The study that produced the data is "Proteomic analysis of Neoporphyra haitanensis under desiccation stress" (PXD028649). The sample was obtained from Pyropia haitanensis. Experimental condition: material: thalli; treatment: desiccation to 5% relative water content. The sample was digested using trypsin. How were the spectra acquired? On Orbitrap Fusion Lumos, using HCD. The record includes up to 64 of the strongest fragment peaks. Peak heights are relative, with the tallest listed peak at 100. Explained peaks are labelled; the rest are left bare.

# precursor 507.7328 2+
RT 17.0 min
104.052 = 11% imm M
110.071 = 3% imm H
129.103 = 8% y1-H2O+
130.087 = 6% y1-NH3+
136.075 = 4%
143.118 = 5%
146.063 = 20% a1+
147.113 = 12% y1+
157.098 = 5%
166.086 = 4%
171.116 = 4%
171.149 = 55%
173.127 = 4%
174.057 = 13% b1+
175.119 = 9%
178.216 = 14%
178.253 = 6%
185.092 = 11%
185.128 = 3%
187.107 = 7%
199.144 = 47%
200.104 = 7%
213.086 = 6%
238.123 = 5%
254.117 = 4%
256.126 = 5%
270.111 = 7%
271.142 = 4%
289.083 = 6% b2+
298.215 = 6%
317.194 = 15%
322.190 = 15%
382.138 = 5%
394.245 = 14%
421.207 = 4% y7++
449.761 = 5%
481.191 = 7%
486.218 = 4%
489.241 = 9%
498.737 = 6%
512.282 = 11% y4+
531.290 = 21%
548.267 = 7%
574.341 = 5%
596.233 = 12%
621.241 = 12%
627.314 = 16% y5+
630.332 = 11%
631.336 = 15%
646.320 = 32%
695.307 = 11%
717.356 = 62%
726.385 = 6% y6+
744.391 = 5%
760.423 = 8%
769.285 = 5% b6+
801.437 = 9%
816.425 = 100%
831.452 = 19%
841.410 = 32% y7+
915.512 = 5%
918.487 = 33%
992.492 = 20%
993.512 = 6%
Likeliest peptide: [Acetyl]-MDVDHEVK [99%]
Modified residues: acetylation on the N-terminus
Monoisotopic mass: 1013.4488 Da
Bonds covered: 6 of 7
Precursor neutral mass: 1013.451 Da
Order not fixed by the main ion series: H5-E6